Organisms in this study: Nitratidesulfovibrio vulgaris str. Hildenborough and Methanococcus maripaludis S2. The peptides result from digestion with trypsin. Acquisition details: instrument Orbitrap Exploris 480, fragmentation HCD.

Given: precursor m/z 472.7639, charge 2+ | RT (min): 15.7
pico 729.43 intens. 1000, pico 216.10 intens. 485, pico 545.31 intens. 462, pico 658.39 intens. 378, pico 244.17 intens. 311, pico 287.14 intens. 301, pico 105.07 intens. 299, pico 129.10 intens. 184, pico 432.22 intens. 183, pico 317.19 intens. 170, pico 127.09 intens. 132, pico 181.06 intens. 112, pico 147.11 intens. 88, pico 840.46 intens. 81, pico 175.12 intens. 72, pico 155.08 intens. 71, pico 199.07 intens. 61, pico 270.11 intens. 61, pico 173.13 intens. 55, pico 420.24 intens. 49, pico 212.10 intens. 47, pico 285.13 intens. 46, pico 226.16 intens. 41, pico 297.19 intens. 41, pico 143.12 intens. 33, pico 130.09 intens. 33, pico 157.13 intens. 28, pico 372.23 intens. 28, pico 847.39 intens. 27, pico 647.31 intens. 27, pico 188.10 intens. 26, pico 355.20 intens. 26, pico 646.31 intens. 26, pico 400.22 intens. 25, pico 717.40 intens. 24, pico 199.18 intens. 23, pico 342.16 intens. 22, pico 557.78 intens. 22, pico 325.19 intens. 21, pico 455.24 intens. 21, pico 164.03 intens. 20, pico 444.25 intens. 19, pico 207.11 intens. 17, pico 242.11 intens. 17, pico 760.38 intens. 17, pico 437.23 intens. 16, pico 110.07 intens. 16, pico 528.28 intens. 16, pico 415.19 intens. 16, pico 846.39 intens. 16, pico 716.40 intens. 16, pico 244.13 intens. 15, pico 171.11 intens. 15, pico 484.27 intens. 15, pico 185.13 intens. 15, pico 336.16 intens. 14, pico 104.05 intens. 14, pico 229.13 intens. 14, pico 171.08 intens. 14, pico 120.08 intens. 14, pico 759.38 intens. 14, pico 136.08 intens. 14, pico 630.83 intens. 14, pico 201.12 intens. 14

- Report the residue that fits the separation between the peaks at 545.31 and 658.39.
  A difference of 113.08 is observed; it matches leucine or isoleucine (L/I), residue mass 113.08.

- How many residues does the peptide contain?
  9 residues long.

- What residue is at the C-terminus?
  Arginine (R)

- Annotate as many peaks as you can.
  175.12 [y_1]; 317.19 [y_3]; 432.22 [y_4]; 545.31 [y_5]; 658.39 [y_6]; 729.43 [y_7]; 216.10 [b_2]; 287.14 [b_3]; 400.22 [b_4]; 229.13 [y_2-NH3]; 415.19 [y_4-NH3]; 528.28 [y_5-NH3]; 840.46 [y_8-NH3]; 420.24 [y_8-H2O²⁺]; 199.07 [b_2-NH3]; 270.11 [b_3-NH3]; 188.10 [a_2]; 157.13 [internal AI-CO]; 185.13 [internal AI]

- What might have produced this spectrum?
  SQAILDAAR
Chance of being right: 0.99
Lower-ranked matches: none

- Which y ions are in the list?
  y1, y3, y4, y5, y6 and y7.

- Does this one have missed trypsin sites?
  No missed cleavages.